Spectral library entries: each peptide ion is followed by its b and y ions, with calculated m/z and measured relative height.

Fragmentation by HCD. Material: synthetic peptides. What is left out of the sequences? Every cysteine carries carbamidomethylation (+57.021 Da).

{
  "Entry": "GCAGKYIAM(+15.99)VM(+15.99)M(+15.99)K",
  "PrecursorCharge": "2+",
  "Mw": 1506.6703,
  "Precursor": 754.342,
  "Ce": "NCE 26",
  "mzs": [147.113, 218.059, 289.096, 294.148, 346.118, 441.184, 474.213, 540.252, 610.298, 637.276, 645.816, 687.287, 725.832, 750.360, 758.325, 821.397, 871.409, 1034.472, 1067.501, 1214.537, 1290.625],
  "intensities": [100, 24, 23, 23, 15, 47, 14, 14, 14, 79, 45, 42, 22, 72, 71, 48, 55, 82, 18, 17, 16],
  "assignment": ["y1", "b2", "b3", "y2", "b4", "y3", "b5", "y4", "y10^2", "b6", "y11^2", "y5", "y12^2", "b7", "y6", "b8", "y7", "y8", "b10", "b11", "y11"]
}

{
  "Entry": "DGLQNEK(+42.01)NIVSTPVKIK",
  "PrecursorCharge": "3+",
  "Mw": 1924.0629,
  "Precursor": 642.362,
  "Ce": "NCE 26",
  "mzs": [147.113, 173.056, 260.197, 286.140, 292.710, 343.234, 386.750, 388.292, 414.198, 436.284, 471.220, 492.826, 527.762, 528.241, 549.848, 584.413, 634.900, 657.284, 685.461, 699.422, 756.443, 769.396, 772.493, 820.473, 827.389, 833.444, 871.561, 877.015, 941.432, 984.645, 1054.516, 1098.688],
  "intensities": [4, 5, 3, 22, 4, 3, 2, 3, 12, 6, 7, 3, 10, 7, 6, 23, 19, 3, 9, 17, 100, 3, 57, 84, 4, 1, 36, 8, 16, 4, 12, 5],
  "assignment": ["y1", "b2", "y2", "b3", "y5^2", "y6^2", "y7^2", "y3", "b4", "y8^2", "b8^2", "y9^2", "b9^2", "b5", "y10^2", "y5", "y11^2", "b6", "y6", "y12^2", "y13^2", "b14^2", "y7", "y14^2", "b7", "b15^2", "y8", "y15^2", "b8", "y9", "b9", "y10"]
}

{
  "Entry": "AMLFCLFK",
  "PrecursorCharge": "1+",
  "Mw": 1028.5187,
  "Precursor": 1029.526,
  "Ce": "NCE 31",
  "mzs": [203.085, 294.181, 316.169, 407.265, 463.237, 567.296, 623.268, 714.364, 736.352, 827.448],
  "intensities": [32, 32, 65, 47, 32, 100, 63, 41, 33, 37],
  "assignment": ["b2", "y2", "b3", "y3", "b4", "y4", "b5", "y5", "b6", "y6"]
}

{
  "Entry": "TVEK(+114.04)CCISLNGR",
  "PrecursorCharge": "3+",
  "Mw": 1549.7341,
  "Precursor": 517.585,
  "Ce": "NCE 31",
  "mzs": [175.119, 201.123, 232.140, 330.166, 346.183, 459.267, 490.226, 546.299, 572.304, 611.295, 659.383, 675.816, 725.350, 819.414, 892.365, 979.445],
  "intensities": [7, 32, 7, 2, 19, 21, 2, 100, 3, 10, 22, 8, 12, 14, 5, 18],
  "assignment": ["y1", "b2", "y2", "b3", "y3", "y4", "y8^2", "y5", "b4", "y9^2", "y6", "y10^2", "y11^2", "y7", "b6", "y8"]
}

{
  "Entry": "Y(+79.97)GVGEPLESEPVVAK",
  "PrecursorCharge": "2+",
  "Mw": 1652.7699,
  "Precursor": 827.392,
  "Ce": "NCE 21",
  "mzs": [147.113, 218.150, 301.058, 317.218, 400.127, 457.148, 513.340, 534.800, 586.191, 599.322, 627.832, 642.382, 677.367, 705.877, 729.414, 796.328, 858.457, 925.370, 971.541, 1012.402, 1068.594, 1141.445, 1197.636, 1254.658, 1337.566, 1436.635, 1507.672],
  "intensities": [4, 12, 2, 6, 17, 7, 15, 7, 53, 2, 4, 3, 6, 1, 11, 7, 10, 7, 1, 1, 100, 7, 4, 17, 3, 6, 3],
  "assignment": ["y1", "y2", "b2", "y3", "b3", "b4", "y5", "y10^2", "b5", "y11^2", "y12^2", "y6", "y13^2", "y14^2", "y7", "b7", "y8", "b8", "y9", "b9", "y10", "b10", "y11", "y12", "b12", "b13", "b14"]
}

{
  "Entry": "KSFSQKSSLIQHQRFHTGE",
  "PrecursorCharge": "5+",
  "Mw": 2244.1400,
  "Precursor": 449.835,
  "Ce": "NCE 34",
  "mzs": [148.060, 205.082, 216.134, 306.130, 337.830, 363.203, 397.214, 418.211, 437.712, 440.730, 450.235, 506.241, 513.927, 556.625, 570.271, 578.293, 599.311, 626.813, 628.322, 683.355, 726.871, 746.358, 770.387, 834.434, 874.417, 1011.476],
  "intensities": [100, 28, 9, 17, 2, 9, 7, 9, 15, 15, 35, 54, 2, 7, 22, 15, 7, 20, 11, 9, 7, 9, 13, 7, 13, 7],
  "assignment": ["y1", "y2", "b2", "y3", "y8^3", "b3", "b7^2", "y10^3", "y7^2", "b8^2", "b4", "y8^2", "y13^3", "y14^3", "y9^2", "b5", "y15^3", "y10^2", "y16^3", "y11^2", "y12^2", "y6", "y13^2", "y14^2", "y7", "y8"]
}

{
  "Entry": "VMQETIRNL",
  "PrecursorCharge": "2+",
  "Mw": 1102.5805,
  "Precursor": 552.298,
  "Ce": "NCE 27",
  "mzs": [132.102, 231.116, 359.175, 402.246, 437.243, 502.763, 515.330, 616.378, 745.420, 858.450, 873.479, 1004.519],
  "intensities": [10, 19, 8, 15, 20, 18, 16, 35, 52, 10, 100, 19],
  "assignment": ["y1", "b2", "b3", "y3", "y7^2", "y8^2", "y4", "y5", "y6", "b7", "y7", "y8"]
}

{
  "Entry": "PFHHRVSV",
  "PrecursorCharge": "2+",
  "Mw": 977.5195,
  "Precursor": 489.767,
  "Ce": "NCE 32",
  "mzs": [118.086, 205.118, 245.128, 299.177, 338.177, 367.706, 382.187, 387.712, 431.228, 441.241, 460.288, 597.347, 734.406, 881.474],
  "intensities": [11, 14, 7, 6, 9, 100, 11, 8, 10, 29, 19, 89, 68, 20],
  "assignment": ["y1", "y2", "b2", "y5^2", "b5^2", "y6^2", "b3", "b6^2", "b7^2", "y7^2", "y4", "y5", "y6", "y7"]
}

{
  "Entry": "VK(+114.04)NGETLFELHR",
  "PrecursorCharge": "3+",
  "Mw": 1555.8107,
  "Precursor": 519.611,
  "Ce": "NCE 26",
  "mzs": [175.119, 277.656, 312.178, 342.214, 351.190, 372.188, 407.732, 425.262, 458.256, 513.278, 522.777, 551.288, 554.305, 608.309, 623.327, 642.321, 701.373, 729.378, 743.368, 814.457, 856.452, 915.505],
  "intensities": [14, 5, 16, 5, 36, 10, 15, 29, 12, 17, 5, 7, 52, 36, 14, 17, 100, 17, 53, 12, 28, 7],
  "assignment": ["y1", "y4^2", "y2", "b2", "y5^2", "b6^2", "y6^2", "y3", "y7^2", "b4", "y8^2", "y9^2", "y4", "y10^2", "b10^2", "b5", "y5", "y11^2", "b6", "y6", "b7", "y7"]
}

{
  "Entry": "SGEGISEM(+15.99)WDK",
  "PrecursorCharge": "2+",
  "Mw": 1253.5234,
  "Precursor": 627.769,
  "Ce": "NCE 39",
  "mzs": [145.061, 147.113, 262.140, 274.103, 331.125, 444.209, 448.219, 595.254, 724.297, 811.329, 924.413, 981.435],
  "intensities": [100, 37, 70, 29, 40, 4, 73, 34, 12, 57, 5, 14],
  "assignment": ["b2", "y1", "y2", "b3", "b4", "b5", "y3", "y4", "y5", "y6", "y7", "y8"]
}

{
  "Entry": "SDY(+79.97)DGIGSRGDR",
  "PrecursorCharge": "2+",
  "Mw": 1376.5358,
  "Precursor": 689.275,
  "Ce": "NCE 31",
  "mzs": [175.119, 203.066, 290.146, 324.165, 347.167, 380.707, 409.217, 446.096, 466.731, 561.123, 588.246, 590.300, 618.144, 645.759, 647.322, 731.228, 817.427, 1031.383, 1203.431],
  "intensities": [20, 2, 1, 9, 6, 4, 100, 4, 9, 6, 63, 2, 6, 4, 8, 2, 3, 3, 15],
  "assignment": ["y1", "b2", "y2", "y6^2", "y3", "y7^2", "y8^2", "b3", "y9^2", "b4", "y10^2", "y5", "b5", "y11^2", "y6", "b6", "y8", "b9", "b11"]
}